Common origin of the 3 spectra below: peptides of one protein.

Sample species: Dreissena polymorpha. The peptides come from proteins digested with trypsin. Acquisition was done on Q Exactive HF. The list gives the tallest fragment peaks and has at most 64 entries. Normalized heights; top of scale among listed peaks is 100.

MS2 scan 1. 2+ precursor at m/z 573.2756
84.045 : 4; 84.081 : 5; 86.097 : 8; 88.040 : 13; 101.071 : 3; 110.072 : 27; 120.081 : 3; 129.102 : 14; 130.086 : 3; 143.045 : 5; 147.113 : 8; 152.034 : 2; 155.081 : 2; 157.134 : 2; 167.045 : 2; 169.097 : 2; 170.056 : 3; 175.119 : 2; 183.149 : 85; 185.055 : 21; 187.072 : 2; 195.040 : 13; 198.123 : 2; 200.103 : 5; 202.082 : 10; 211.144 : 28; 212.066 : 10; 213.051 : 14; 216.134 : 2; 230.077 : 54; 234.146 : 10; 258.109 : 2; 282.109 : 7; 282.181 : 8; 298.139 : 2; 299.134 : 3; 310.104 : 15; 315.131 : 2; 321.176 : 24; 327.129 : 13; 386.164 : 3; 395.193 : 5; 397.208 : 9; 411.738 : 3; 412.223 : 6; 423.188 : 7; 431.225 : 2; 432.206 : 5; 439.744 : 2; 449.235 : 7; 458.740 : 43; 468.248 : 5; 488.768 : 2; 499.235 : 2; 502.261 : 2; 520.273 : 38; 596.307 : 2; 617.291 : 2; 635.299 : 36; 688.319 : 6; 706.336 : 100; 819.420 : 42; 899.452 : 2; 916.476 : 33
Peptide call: DNPLADAQSSK 99%
Ion assignments:
84.045 : 4 <immonium Q-17>; 84.081 : 5 <immonium K-17>; 86.097 : 8 <immonium L/I>; 88.040 : 13 <a(1)>; 101.071 : 3 <immonium Q>; 110.072 : 27 <none>; 120.081 : 3 <none>; 129.102 : 14 <y(1)-18>; 130.086 : 3 <y(1)-17>; 143.045 : 5 <none>; 147.113 : 8 <y(1)>; 152.034 : 2 <none>; 155.081 : 2 <none>; 157.134 : 2 <none>; 167.045 : 2 <none>; 169.097 : 2 <none>; 170.056 : 3 <none>; 175.119 : 2 <none>; 183.149 : 85 <int. PL-28>; 185.055 : 21 <none>; 187.072 : 2 <int. AD>; 195.040 : 13 <none>; 198.123 : 2 <none>; 200.103 : 5 <int. AQ>; 202.082 : 10 <a(2)>; 211.144 : 28 <int. PL>; 212.066 : 10 <b(2)-18>; 213.051 : 14 <b(2)-17>; 216.134 : 2 <y(2)-18>; 230.077 : 54 <b(2)>; 234.146 : 10 <y(2)>; 258.109 : 2 <int. ADA>; 282.109 : 7 <none>; 282.181 : 8 <int. PLA>; 298.139 : 2 <none>; 299.134 : 3 <a(3)>; 310.104 : 15 <b(3)-17>; 315.131 : 2 <int. DAQ>; 321.176 : 24 <y(3)>; 327.129 : 13 <b(3)>; 386.164 : 3 <int. ADAQ>; 395.193 : 5 <none>; 397.208 : 9 <int. PLAD>; 411.738 : 3 <none>; 412.223 : 6 <none>; 423.188 : 7 <b(4)-17>; 431.225 : 2 <y(4)-18>; 432.206 : 5 <y(4)-17>; 439.744 : 2 <none>; 449.235 : 7 <y(4)>; 458.740 : 43 <y(9)^2>; 468.248 : 5 <int. PLADA>; 488.768 : 2 <none>; 499.235 : 2 <none>; 502.261 : 2 <y(5)-18>; 520.273 : 38 <y(5)>; 596.307 : 2 <int. PLADAQ>; 617.291 : 2 <y(6)-18>; 635.299 : 36 <y(6)>; 688.319 : 6 <y(7)-18>; 706.336 : 100 <y(7)>; 819.420 : 42 <y(8)>; 899.452 : 2 <y(9)-17>; 916.476 : 33 <y(9)>

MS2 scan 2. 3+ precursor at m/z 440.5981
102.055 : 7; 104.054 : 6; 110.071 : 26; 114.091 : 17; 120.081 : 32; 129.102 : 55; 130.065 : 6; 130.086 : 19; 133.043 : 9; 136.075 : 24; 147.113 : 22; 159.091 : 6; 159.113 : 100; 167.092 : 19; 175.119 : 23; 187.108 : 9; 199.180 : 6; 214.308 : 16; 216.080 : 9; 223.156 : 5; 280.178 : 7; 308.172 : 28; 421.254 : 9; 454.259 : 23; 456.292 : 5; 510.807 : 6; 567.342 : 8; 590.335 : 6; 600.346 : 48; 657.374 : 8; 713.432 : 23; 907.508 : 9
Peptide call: SVLIH[Carbamidomethyl]LPEKAR 90%
Ion assignments:
102.055 : 7 <immonium E>; 104.054 : 6 <none>; 110.071 : 26 <immonium H>; 114.091 : 17 <none>; 120.081 : 32 <none>; 129.102 : 55 <none>; 130.065 : 6 <none>; 130.086 : 19 <none>; 133.043 : 9 <none>; 136.075 : 24 <none>; 147.113 : 22 <none>; 159.091 : 6 <none>; 159.113 : 100 <a(2)>; 167.092 : 19 <none>; 175.119 : 23 <y(1)>; 187.108 : 9 <b(2)>; 199.180 : 6 <none>; 214.308 : 16 <none>; 216.080 : 9 <none>; 223.156 : 5 <none>; 280.178 : 7 <int. IH[Carbamidomethyl]-28>; 308.172 : 28 <int. IH[Carbamidomethyl]>; 421.254 : 9 <int. LIH[Carbamidomethyl]>; 454.259 : 23 <y(7)^2>; 456.292 : 5 <none>; 510.807 : 6 <y(8)^2>; 567.342 : 8 <y(9)^2>; 590.335 : 6 <none>; 600.346 : 48 <y(5)>; 657.374 : 8 <none>; 713.432 : 23 <y(6)>; 907.508 : 9 <y(7)>

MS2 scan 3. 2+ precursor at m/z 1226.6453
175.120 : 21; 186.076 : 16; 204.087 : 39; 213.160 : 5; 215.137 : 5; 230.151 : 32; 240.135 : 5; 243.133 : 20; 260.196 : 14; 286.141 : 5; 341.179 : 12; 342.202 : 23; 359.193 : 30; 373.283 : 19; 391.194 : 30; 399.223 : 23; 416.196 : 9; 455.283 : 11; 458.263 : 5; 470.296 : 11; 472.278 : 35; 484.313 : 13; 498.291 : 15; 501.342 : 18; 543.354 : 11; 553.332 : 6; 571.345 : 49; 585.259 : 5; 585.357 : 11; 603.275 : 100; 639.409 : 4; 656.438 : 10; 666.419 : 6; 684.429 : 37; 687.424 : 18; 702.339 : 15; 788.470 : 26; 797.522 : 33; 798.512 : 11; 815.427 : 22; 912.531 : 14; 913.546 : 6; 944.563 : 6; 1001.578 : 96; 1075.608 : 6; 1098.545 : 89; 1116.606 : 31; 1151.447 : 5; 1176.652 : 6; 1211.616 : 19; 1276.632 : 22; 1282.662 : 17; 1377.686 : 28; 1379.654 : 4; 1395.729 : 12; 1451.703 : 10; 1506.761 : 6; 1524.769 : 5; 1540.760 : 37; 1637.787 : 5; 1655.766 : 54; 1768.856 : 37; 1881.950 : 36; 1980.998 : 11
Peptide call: TKELVLLDYTC[Carbamidomethyl]N[Deamidated]GGVTWQLLK 99%
Ion assignments:
175.120 : 21 <none>; 186.076 : 16 <none>; 204.087 : 39 <none>; 213.160 : 5 <int. LV>; 215.137 : 5 <int. EL-28>; 230.151 : 32 <b(2)>; 240.135 : 5 <none>; 243.133 : 20 <int. EL>; 260.196 : 14 <y(2)>; 286.141 : 5 <none>; 341.179 : 12 <b(3)-18>; 342.202 : 23 <int. ELV>; 359.193 : 30 <b(3)>; 373.283 : 19 <y(3)>; 391.194 : 30 <none>; 399.223 : 23 <none>; 416.196 : 9 <int. TWQ>; 455.283 : 11 <none>; 458.263 : 5 <none>; 470.296 : 11 <int. KELV>; 472.278 : 35 <b(4)>; 484.313 : 13 <y(4)-17>; 498.291 : 15 <none>; 501.342 : 18 <y(4)>; 543.354 : 11 <a(5)>; 553.332 : 6 <b(5)-18>; 571.345 : 49 <b(5)>; 585.259 : 5 <none>; 585.357 : 11 <none>; 603.275 : 100 <none>; 639.409 : 4 <none>; 656.438 : 10 <a(6)>; 666.419 : 6 <b(6)-18>; 684.429 : 37 <b(6)>; 687.424 : 18 <y(5)>; 702.339 : 15 <none>; 788.470 : 26 <y(6)>; 797.522 : 33 <b(7)>; 798.512 : 11 <none>; 815.427 : 22 <none>; 912.531 : 14 <b(8)>; 913.546 : 6 <none>; 944.563 : 6 <y(8)>; 1001.578 : 96 <y(9)>; 1075.608 : 6 <b(9)>; 1098.545 : 89 <none>; 1116.606 : 31 <y(10)>; 1151.447 : 5 <none>; 1176.652 : 6 <b(10)>; 1211.616 : 19 <none>; 1276.632 : 22 <y(11)>; 1282.662 : 17 <none>; 1377.686 : 28 <y(12)>; 1379.654 : 4 <none>; 1395.729 : 12 <none>; 1451.703 : 10 <b(12)>; 1506.761 : 6 <none>; 1524.769 : 5 <none>; 1540.760 : 37 <y(13)>; 1637.787 : 5 <y(14)-18>; 1655.766 : 54 <y(14)>; 1768.856 : 37 <y(15)>; 1881.950 : 36 <y(16)>; 1980.998 : 11 <y(17)>

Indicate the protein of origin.
Reelin (DPMN_004902, A0A9D4RW06).

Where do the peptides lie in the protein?
SVLIHLPEKAR (296-306), DNPLADAQSSK (419-429), TKELVLLDYTCNGGVTWQLLK (905-925).

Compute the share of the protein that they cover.
43 of 1178 residues (4%).